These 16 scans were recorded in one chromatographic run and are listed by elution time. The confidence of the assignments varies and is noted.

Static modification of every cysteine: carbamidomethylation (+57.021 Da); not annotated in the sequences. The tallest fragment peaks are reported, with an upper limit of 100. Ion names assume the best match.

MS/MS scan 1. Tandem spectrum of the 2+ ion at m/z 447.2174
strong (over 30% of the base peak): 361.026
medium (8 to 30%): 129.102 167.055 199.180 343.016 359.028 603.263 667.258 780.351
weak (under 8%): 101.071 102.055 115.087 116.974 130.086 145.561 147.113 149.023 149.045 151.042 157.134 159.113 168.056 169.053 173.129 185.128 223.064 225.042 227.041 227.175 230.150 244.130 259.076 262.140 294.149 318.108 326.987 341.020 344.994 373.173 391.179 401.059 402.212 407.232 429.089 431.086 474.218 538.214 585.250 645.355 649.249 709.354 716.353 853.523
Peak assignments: 147.113 y1 +K, 262.140 y2 +D, 391.179 y3 +E, 538.214 y4 +M[+15.9949], 667.258 y5 +E, 780.351 y6 +I, 227.175 b2 +LI, 129.102 y1-H2O, 130.086 y1-NH3, 244.130 y2-H2O, 373.173 y3-H2O, 474.218 y4-CH4SO, 603.263 y5-CH4SO, 649.249 y5-H2O, 199.180 a2, 102.055 Imm-E
Possible sequences:
1. LIEM[+15.9949]EDK - 99%
Modified residues: oxidation on M4
Mass error: -1.0 ppm
Cleavages seen: 6 of 6
Species: Saccharomyces cerevisiae

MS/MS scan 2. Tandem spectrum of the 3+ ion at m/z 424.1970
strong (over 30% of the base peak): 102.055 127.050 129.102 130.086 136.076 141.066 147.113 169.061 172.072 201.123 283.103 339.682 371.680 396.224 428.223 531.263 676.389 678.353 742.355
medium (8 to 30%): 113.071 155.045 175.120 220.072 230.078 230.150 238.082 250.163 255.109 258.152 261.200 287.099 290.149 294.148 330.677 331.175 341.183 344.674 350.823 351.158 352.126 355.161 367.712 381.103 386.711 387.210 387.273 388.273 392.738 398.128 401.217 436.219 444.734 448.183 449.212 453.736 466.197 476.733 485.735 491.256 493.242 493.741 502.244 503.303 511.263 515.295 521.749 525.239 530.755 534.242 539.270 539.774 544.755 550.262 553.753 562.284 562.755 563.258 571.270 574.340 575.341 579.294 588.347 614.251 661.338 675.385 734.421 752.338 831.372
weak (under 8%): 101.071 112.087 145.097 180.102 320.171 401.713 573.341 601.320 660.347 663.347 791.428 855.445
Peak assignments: 147.113 y1 +K, 294.148 y2 +M[+15.9949], 579.294 y4 +RE, 290.149 y4²⁺, 742.355 y5 +Y, 371.680 y5²⁺, 855.445 y6 +L, 428.223 y6²⁺, 485.735 y7²⁺ +D, 571.270 y9²⁺ +GN, 129.102 y1-H2O, 130.086 y1-NH3, 230.150 y2-CH4SO, 515.295 y4-CH4SO, 258.152 y4-CH4SO²⁺, 678.353 y5-CH4SO, 339.682 y5-CH4SO²⁺, 396.224 y6-CH4SO²⁺, 453.736 y7-CH4SO²⁺, 476.733 y7-H2O²⁺, 534.242 y8-NH3²⁺, 539.270 y9-CH4SO²⁺, 562.755 y9-NH3²⁺, 169.061 b2-H2O, 283.103 b3-H2O, 398.128 b4-H2O, 831.372 b7-NH3, 102.055 a1, 287.099 GND internal, 449.212 YRE internal, 112.087 Imm-R-NH3, 136.076 Imm-Y, 539.774 y9-CH4SO²⁺ iso1, 563.258 y9-NH3²⁺ iso1
Possible sequences:
1. EGNDLYREM[+15.9949]K - 99%
Modified residues: oxidation on M9
Mass error: +2.5 ppm
Cleavages seen: 7 of 9
Species: Saccharomyces cerevisiae

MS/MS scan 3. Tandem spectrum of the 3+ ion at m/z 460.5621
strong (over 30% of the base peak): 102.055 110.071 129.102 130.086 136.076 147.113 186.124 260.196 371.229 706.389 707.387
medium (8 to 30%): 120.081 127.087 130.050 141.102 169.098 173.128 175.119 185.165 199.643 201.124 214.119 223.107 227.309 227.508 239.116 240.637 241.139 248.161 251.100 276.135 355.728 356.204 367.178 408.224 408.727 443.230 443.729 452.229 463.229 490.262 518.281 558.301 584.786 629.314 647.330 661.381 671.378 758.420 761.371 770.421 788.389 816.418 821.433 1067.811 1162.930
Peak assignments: 147.113 y1 +K, 260.196 y2 +I, 518.281 y4 +EE, 647.330 y5 +E, 761.371 y6 +N, 276.135 b2 +M[+15.9949]K, 490.262 b4 +TL, 367.178 b6²⁺ +EN, 129.102 y1-H2O, 130.086 y1-NH3, 371.229 y3-H2O, 629.314 y5-H2O, 102.055 Imm-E
Possible sequences:
1. M[+15.9949]KTLENEEEIK - 99%
Modified residues: oxidation on M1
Mass error: -0.4 ppm
Cleavages seen: 7 of 10
Species: Saccharomyces cerevisiae

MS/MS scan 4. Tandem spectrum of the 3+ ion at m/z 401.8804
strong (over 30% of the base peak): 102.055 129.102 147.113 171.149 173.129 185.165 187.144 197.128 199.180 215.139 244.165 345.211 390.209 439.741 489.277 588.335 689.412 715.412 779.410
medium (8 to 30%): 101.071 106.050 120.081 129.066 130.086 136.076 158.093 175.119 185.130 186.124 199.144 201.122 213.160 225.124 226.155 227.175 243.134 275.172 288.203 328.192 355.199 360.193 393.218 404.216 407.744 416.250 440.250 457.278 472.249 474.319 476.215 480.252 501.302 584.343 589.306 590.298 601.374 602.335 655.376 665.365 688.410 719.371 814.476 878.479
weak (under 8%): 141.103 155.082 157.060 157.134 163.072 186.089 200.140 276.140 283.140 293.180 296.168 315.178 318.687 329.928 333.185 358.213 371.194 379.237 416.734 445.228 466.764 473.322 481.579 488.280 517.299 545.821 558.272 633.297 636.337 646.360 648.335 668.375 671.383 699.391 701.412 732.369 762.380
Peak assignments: 147.113 y1 +K, 244.165 y2 +P, 501.302 y4 +KE, 648.335 y5 +M[+15.9949], 719.371 y6 +A, 360.193 y6²⁺, 416.734 y7²⁺ +I, 243.134 b2 +EI, 129.102 y1-H2O, 130.086 y1-NH3, 226.155 y2-H2O, 355.199 y3-H2O, 584.343 y5-CH4SO, 655.376 y6-CH4SO, 328.192 y6-CH4SO²⁺, 472.249 y8-H2O²⁺, 225.124 b2-H2O, 102.055 a1, 215.139 a2
Possible sequences:
1. EIEIAM[+15.9949]KEPK - 99%
Modified residues: oxidation on M6
Mass error: -1.9 ppm
Cleavages seen: 7 of 9
Species: Saccharomyces cerevisiae
Likely interfering peptide: TIALEGAK, charge 2, m/z 401.74; its peaks: 275.172 y3, 404.216 y4, 517.299 y5, 588.335 y6

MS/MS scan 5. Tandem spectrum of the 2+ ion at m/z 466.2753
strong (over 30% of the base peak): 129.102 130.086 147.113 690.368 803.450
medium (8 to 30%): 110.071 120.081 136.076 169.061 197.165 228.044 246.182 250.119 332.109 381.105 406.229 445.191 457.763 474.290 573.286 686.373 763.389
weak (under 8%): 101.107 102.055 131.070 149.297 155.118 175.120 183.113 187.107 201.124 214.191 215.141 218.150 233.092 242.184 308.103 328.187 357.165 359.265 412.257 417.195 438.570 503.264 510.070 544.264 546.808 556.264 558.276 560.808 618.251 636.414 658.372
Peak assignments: 147.113 y1 +K, 246.182 y2 +V, 359.265 y3 +L, 474.290 y4 +D, 690.368 y6 +TD, 803.450 y7 +I, 242.184 b2 +KI, 573.286 b5 +TDD, 686.373 b6 +L, 129.102 y1-H2O, 130.086 y1-NH3, 556.264 b5-NH3, 101.107 a1, 214.191 a2, 658.372 a6, 457.763 precursor-NH3²⁺, 328.187 DLV internal, 332.109 TDD internal, 445.191 ITDD internal
Possible sequences:
1. KITDDLVK - 99%
Modified residues: none
Mass error: -2.7 ppm
Cleavages seen: 6 of 7
Species: Saccharomyces cerevisiae

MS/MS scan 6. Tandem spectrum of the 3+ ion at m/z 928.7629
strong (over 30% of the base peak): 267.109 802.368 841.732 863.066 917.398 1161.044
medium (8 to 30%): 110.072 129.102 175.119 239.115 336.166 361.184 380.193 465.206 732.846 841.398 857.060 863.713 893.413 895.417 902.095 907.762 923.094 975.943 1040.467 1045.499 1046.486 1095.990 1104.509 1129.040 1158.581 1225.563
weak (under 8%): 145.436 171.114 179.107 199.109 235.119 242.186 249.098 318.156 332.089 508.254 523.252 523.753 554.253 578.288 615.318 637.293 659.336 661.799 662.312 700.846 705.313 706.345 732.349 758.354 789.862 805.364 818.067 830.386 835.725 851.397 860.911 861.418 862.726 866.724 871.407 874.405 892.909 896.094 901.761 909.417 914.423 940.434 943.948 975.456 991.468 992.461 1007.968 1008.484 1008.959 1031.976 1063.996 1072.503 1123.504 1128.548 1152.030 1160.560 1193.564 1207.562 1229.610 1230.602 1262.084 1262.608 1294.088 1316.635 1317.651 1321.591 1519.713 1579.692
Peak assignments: 175.119 y1 +R, 361.184 y3 +AD, 705.313 y6 +QTD, 802.368 y7 +P, 917.398 y8 +D, 1045.499 y9 +K, 523.252 y9²⁺, 1158.581 y10 +L, 1229.610 y11 +A, 615.318 y11²⁺, 1316.635 y12 +S, 732.349 y13²⁺ +M[+15.9949], 789.862 y14²⁺ +D, 975.456 y18²⁺, 1160.560 y21²⁺ +IQE, 862.726 y23³⁺ +HE, 199.109 b2 +TP, 336.166 b3 +H, 465.206 b4 +E, 578.288 b5 +I, 706.345 b6 +Q, 554.253 b10²⁺, 1321.591 b12 +VD, 1040.467 b19²⁺, 1104.509 b20²⁺ +Q, 830.386 y15-H2O²⁺, 874.405 y16-NH3²⁺, 1128.548 y21-CH4SO²⁺, 1152.030 y21-NH3²⁺, 318.156 b3-H2O, 1031.976 b19-NH3²⁺, 1095.990 b20-NH3²⁺, 171.114 a2, 923.094 precursor-NH3³⁺, 380.193 HEI internal, 508.254 HEIQ internal, 110.072 Imm-H, 732.846 y13²⁺ iso1
Possible sequences:
1. TPHEIQEANSVDM[+15.9949]SALKDPQTDADR - 99%
Modified residues: oxidation on M13
Mass error: +0.0 ppm
Cleavages seen: 19 of 24
Species: Saccharomyces cerevisiae

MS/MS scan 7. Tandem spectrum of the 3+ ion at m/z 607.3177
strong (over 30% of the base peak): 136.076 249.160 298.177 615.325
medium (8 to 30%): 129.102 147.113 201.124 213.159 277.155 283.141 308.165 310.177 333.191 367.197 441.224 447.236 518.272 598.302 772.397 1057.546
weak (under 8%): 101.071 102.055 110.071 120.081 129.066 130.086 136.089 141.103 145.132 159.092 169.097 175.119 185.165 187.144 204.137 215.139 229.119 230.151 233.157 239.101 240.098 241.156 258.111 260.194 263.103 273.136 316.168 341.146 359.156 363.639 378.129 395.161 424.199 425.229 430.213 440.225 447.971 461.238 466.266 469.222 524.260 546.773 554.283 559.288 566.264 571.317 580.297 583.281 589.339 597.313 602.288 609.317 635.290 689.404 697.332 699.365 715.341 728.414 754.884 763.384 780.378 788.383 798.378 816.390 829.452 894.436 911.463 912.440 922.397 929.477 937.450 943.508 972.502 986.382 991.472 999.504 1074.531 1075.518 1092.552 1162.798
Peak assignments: 147.113 y1 +K, 333.191 y2 +W, 447.236 y3 +N, 518.272 y4 +A, 615.325 y5 +P, 308.165 y5²⁺, 728.414 y6 +I, 829.452 y7 +T, 943.508 y8 +N, 1057.546 y9 +N, 772.397 y13²⁺, 277.155 b2 +YI, 763.384 b6, 991.472 b8 +NN, 1092.552 b9 +T, 546.773 b9²⁺, 129.102 y1-H2O, 130.086 y1-NH3, 316.168 y2-NH3, 430.213 y3-NH3, 598.302 y5-NH3, 699.365 y12-NH3²⁺, 1074.531 b9-H2O, 1075.518 b9-NH3, 249.160 a2, 141.103 PA-CO internal, 169.097 PA internal, 187.144 TI-CO internal, 215.139 TI internal, 230.151 TK internal, 283.141 PAN internal, 341.146 EQT-H2O internal, 359.156 EQT internal, 469.222 PANW internal, 101.071 Imm-Q, 102.055 Imm-E, 136.076 Imm-Y, 159.092 Imm-W
Possible sequences:
1. YIEQTKNNTIPANWK - 99%
Modified residues: none
Mass error: +2.6 ppm
Cleavages seen: 10 of 14
Species: Saccharomyces cerevisiae

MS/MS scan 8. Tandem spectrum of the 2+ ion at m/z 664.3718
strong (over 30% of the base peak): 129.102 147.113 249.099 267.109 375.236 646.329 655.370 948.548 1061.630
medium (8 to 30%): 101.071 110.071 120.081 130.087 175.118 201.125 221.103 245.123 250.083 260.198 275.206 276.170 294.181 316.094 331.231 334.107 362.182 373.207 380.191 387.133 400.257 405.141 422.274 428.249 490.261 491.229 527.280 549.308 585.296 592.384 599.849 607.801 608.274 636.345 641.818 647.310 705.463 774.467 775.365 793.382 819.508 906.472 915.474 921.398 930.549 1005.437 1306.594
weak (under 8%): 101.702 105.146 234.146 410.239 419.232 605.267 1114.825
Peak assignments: 147.113 y1 +K, 275.206 y2 +K, 422.274 y3 +F, 592.384 y5 +GI, 705.463 y6 +L, 819.508 y7 +N, 948.548 y8 +E, 1061.630 y9 +L, 599.849 y10²⁺ +H, 267.109 b2 +EH, 380.191 b3 +L, 793.382 b7, 906.472 b8 +I, 129.102 y1-H2O, 130.087 y1-NH3, 930.549 y8-H2O, 249.099 b2-H2O, 362.182 b3-H2O, 491.229 b4-H2O, 605.267 b5-H2O, 775.365 b7-H2O, 655.370 precursor-H2O²⁺, 276.170 FK internal, 110.071 Imm-H, 120.081 Imm-F
Possible sequences:
1. EHLENLGIFKK - 99%
Modified residues: none
Mass error: -0.4 ppm
Cleavages seen: 10 of 10
Species: Saccharomyces cerevisiae

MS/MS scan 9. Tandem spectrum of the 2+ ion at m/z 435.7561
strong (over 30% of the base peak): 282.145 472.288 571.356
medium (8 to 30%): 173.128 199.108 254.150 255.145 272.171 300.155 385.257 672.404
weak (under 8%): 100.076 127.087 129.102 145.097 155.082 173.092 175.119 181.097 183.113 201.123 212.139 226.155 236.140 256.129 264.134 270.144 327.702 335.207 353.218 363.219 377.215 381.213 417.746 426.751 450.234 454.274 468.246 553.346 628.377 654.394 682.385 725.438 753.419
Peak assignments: 175.119 y1 +R, 472.288 y4 +PSL, 672.404 y6 +LS, 199.108 b2 +TP, 454.274 y4-H2O, 654.394 y6-H2O, 327.702 y6-H2O²⁺, 181.097 b2-H2O, 381.213 b4-H2O, 426.751 precursor-H2O²⁺, 173.128 LS-CO internal, 183.113 LS-H2O internal, 201.123 LS internal
Possible sequences:
1. TPLSPSLR - 55%

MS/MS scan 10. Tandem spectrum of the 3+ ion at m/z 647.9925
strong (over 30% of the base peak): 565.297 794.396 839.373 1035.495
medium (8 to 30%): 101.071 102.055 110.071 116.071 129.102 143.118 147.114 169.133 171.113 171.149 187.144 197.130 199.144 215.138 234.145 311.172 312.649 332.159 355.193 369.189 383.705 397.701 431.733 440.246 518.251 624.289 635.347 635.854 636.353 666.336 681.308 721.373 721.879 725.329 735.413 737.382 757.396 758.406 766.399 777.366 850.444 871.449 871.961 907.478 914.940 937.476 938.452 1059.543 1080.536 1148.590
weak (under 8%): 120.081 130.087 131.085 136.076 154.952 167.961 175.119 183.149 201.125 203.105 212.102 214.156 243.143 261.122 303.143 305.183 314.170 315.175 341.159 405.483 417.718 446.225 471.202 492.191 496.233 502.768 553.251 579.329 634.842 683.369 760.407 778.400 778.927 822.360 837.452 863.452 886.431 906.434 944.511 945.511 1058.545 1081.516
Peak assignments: 147.114 y1 +K, 234.145 y2 +S, 305.183 y3 +A, 565.297 y5 +PY, 725.329 y6 +C, 839.373 y7 +N, 1035.495 y9 +PV, 518.251 y9²⁺, 1148.590 y10 +I, 886.431 y15²⁺, 914.940 y16²⁺ +G, 171.113 b2 +LG, 666.336 b6, 794.396 b7 +Q, 397.701 b7²⁺, 907.478 b8 +I, 502.768 b9²⁺ +P, 129.102 y1-H2O, 130.087 y1-NH3, 906.434 y16-NH3²⁺, 777.366 b7-NH3, 143.118 a2, 766.399 a7, 169.133 PV-CO internal, 197.130 PV internal, 212.102 PN internal, 261.122 PY internal, 311.172 PVN internal, 332.159 PYA internal, 471.202 PVNC internal, 492.191 CPYA internal, 496.233 PNFH internal, 624.289 PNFHQ internal, 101.071 Imm-Q, 110.071 Imm-H, 120.081 Imm-F, 136.076 Imm-Y
Possible sequences:
1. LGPNFHQIPVNCPYASK - 99%
Modified residues: only the fixed ones
Mass error: -0.5 ppm
Cleavages seen: 12 of 16
Species: Saccharomyces cerevisiae

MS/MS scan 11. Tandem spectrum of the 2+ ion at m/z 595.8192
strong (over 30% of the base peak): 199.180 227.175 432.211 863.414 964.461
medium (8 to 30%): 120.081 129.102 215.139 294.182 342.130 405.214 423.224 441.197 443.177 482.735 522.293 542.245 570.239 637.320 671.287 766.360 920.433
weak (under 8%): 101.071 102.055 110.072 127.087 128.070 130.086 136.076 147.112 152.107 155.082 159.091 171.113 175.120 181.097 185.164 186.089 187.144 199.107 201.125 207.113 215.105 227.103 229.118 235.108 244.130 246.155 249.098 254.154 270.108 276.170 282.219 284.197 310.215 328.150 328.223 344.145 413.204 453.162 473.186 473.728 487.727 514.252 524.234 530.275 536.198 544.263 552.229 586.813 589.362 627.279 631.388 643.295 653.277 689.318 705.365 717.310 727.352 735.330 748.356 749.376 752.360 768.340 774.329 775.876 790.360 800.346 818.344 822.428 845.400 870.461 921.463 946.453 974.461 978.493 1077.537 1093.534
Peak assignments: 147.112 y1 +K, 294.182 y2 +F, 423.224 y3 +E, 522.293 y4 +V, 637.320 y5 +D, 766.360 y6 +E, 863.414 y7 +P, 432.211 y7²⁺, 964.461 y8 +T, 482.735 y8²⁺, 1077.537 y9 +I, 227.175 b2 +II, 328.223 b3 +T, 129.102 y1-H2O, 130.086 y1-NH3, 276.170 y2-H2O, 405.214 y3-H2O, 748.356 y6-H2O, 845.400 y7-H2O, 946.453 y8-H2O, 473.728 y8-H2O²⁺, 530.275 y9-H2O²⁺, 310.215 b3-H2O, 199.180 a2, 586.813 precursor-H2O²⁺, 171.113 TP-CO internal, 181.097 TP-H2O internal, 187.144 IT-CO internal, 199.107 TP internal, 201.125 VE-CO internal, 215.139 IT internal, 227.103 PE internal, 229.118 VE internal, 328.150 TPE internal, 342.130 PED internal, 344.145 EDV internal, 441.197 PEDV internal, 443.177 TPED internal, 473.186 EDVE internal, 570.239 PEDVE internal, 717.310 PEDVEF internal, 102.055 Imm-E, 120.081 Imm-F
Possible sequences:
1. IITPEDVEFK - 99%
Modified residues: none
Mass error: +0.7 ppm
Cleavages seen: 9 of 9
Species: Saccharomyces cerevisiae

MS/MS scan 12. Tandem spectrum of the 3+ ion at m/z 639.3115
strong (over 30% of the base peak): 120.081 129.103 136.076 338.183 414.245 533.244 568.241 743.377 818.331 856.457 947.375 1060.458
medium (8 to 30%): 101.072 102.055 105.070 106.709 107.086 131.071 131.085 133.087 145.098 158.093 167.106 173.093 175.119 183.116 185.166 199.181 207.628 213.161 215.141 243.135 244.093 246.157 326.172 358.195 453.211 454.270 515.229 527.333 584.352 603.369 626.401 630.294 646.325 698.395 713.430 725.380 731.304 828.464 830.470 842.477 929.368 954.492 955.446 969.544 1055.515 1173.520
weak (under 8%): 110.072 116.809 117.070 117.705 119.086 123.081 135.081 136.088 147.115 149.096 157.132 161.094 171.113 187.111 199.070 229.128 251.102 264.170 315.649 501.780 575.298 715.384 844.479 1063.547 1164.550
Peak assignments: 175.119 y1 +R, 338.183 y2 +Y, 453.211 y3 +D, 568.241 y4 +D, 731.304 y5 +Y, 818.331 y6 +S, 947.375 y7 +E, 1060.458 y8 +I, 533.244 b5, 630.294 b6 +P, 315.649 b6²⁺, 743.377 b7 +I, 856.457 b8 +I, 969.544 b9 +I, 158.093 y1-NH3, 929.368 y7-H2O, 515.229 b5-H2O, 715.384 a7, 828.464 a8, 215.141 IE-CO internal, 243.135 IE internal, 251.102 SY internal, 326.172 DPI internal, 454.270 KDPI internal, 102.055 Imm-E, 136.076 Imm-Y
Possible sequences:
1. GTMKDPIIIESYDDYR - 99%
Modified residues: none
Mass error: +4.9 ppm
Cleavages seen: 11 of 15
Species: Saccharomyces cerevisiae

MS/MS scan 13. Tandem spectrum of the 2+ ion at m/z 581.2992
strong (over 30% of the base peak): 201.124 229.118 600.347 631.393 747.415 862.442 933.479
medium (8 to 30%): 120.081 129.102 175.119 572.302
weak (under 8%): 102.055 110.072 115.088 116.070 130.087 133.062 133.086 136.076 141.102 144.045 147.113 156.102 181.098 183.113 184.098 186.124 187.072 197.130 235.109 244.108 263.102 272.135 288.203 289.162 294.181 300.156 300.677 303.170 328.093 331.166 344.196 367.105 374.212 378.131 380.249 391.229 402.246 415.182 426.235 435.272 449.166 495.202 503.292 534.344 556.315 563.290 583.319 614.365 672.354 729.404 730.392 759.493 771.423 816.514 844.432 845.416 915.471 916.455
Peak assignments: 175.119 y1 +R, 289.162 y2 +N, 402.246 y3 +L, 503.292 y4 +T, 600.347 y5 +P, 300.677 y5²⁺, 747.415 y6 +F, 374.212 y6²⁺, 862.442 y7 +D, 933.479 y8 +A, 229.118 b2 +DI, 300.156 b3 +A, 415.182 b4 +D, 272.135 y2-NH3, 583.319 y5-NH3, 729.404 y6-H2O, 730.392 y6-NH3, 844.432 y7-H2O, 845.416 y7-NH3, 915.471 y8-H2O, 916.455 y8-NH3, 201.124 a2, 187.072 AD internal, 235.109 DF-CO internal, 263.102 DF internal, 426.235 PTLN internal, 120.081 Imm-F
Possible sequences:
1. DIADFPTLNR - 99%
Modified residues: none
Mass error: +1.1 ppm
Cleavages seen: 8 of 9
Species: Saccharomyces cerevisiae

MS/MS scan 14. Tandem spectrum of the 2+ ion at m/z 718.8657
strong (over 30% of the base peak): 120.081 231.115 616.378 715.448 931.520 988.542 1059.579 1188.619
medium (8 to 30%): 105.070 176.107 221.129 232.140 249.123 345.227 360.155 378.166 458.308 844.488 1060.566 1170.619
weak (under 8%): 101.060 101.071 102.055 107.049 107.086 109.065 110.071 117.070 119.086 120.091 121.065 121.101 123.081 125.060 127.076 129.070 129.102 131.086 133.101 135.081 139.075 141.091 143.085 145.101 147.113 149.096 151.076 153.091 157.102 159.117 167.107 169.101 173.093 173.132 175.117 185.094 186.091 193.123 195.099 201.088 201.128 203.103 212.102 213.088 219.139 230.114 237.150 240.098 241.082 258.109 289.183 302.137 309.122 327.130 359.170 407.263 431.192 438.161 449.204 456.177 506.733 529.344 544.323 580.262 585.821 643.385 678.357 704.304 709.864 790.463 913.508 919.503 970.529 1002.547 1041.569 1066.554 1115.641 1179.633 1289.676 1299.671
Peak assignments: 147.113 y1 +K, 407.263 y3 +FL, 544.323 y4 +H, 643.385 y5 +V, 790.463 y6 +F, 919.503 y7 +E, 1066.554 y8 +M[+15.9949], 1179.633 y9 +I, 258.109 b2 +QE, 129.102 y1-H2O, 240.098 b2-H2O, 241.082 b2-NH3, 506.733 b8-H2O²⁺, 580.262 b9-H2O²⁺, 101.071 a1, 230.114 a2, 709.864 precursor-H2O²⁺, 102.055 Imm-E, 110.071 Imm-H, 120.081 Imm-F
Possible sequences:
1. QEIM[+15.9949]EFVHFLK - 90%
Modified residues: oxidation on M4
Mass error: -0.1 ppm
Cleavages seen: 8 of 10
Species: Saccharomyces cerevisiae

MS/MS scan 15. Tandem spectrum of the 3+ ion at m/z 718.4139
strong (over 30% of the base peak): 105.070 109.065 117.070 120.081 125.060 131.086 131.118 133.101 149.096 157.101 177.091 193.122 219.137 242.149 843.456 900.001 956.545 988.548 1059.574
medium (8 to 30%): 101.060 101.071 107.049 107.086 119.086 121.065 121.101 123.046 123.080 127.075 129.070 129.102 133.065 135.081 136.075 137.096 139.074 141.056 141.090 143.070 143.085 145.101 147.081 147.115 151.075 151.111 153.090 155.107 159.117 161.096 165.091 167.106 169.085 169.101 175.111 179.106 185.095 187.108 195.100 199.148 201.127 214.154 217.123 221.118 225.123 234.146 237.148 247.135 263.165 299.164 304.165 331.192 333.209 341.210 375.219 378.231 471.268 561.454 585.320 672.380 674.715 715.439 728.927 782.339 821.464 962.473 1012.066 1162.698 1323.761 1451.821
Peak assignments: 147.115 y1 +K, 234.146 y2 +S, 333.209 y3 +V, 672.380 y12²⁺, 728.927 y13²⁺ +L, 843.456 y15²⁺ +ND, 900.001 y16²⁺ +L, 956.545 y17²⁺ +L, 242.149 b2 +LQ, 129.102 y1-H2O, 1012.066 y18-NH3²⁺, 225.123 b2-NH3, 214.154 a2, 101.071 Imm-Q
Possible sequences:
1. LQLLNDLIRPTVSTQQVSK - 90%
Modified residues: none
Mass error: -0.8 ppm
Cleavages seen: 8 of 18
Species: Saccharomyces cerevisiae

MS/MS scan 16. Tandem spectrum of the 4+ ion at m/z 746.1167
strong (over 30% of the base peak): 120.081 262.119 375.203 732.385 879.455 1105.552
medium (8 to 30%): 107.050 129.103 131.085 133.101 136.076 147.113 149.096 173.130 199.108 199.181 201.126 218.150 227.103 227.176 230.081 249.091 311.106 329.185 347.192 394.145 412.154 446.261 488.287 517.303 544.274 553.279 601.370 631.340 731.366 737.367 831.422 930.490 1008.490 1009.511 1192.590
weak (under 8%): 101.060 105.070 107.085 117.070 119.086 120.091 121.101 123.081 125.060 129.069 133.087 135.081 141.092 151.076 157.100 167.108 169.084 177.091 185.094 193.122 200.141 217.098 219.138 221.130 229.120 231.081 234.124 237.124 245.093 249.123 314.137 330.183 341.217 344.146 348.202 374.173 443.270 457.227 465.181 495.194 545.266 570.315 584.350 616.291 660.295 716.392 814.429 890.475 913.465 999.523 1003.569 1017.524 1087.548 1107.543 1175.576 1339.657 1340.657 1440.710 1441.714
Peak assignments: 147.113 y1 +K, 218.150 y2 +A, 347.192 y3 +E, 446.261 y4 +V, 517.303 y5 +A, 631.340 y6 +N, 732.385 y7 +T, 879.455 y8 +F, 1008.490 y9 +E, 1105.552 y10 +P, 553.279 y10²⁺, 1192.590 y11 +S, 1339.657 y12 +F, 1440.710 y13 +T, 262.119 b2 +FN, 375.203 b3 +I, 488.287 b4 +L, 601.370 b5 +L, 716.392 b6 +D, 831.422 b7 +D, 930.490 b8 +V, 1017.524 b9 +S, 129.103 y1-H2O, 200.141 y2-H2O, 201.126 y2-NH3, 329.185 y3-H2O, 1087.548 y10-H2O, 544.274 y10-H2O²⁺, 245.093 b2-NH3, 584.350 b5-NH3, 913.465 b8-NH3, 999.523 b9-H2O, 234.124 a2, 185.094 SP internal, 199.108 PE-CO internal, 199.181 IL-CO internal, 221.130 TF-CO internal, 227.103 PE internal, 227.176 IL internal, 229.120 LD internal, 231.081 M[+15.9949]T-H2O internal, 249.091 M[+15.9949]T internal, 249.123 TF internal, 311.106 YM[+15.9949] internal, 314.137 SPE internal, 341.217 NIL internal, 344.146 LDD internal, 374.173 PEF internal, 394.145 TYM[+15.9949]-H2O internal, 412.154 TYM[+15.9949] internal, 457.227 LLDD internal, 660.295 PEFTNA internal, 120.081 Imm-F, 136.076 Imm-Y, 1340.657 y12 iso1, 1441.714 y13 iso1
Possible sequences:
1. FNILLDDVSITYM[+15.9949]TFSPEFTNAVEAK - 99%
Modified residues: oxidation on M13
Mass error: -1.3 ppm
Cleavages seen: 21 of 25
Species: Saccharomyces cerevisiae

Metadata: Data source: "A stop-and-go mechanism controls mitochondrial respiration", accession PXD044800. The specimen is from Saccharomyces cerevisiae. Recorded for this sample: material: mitochondria. Protease for the digest: trypsin. Measured on Orbitrap Exploris 480.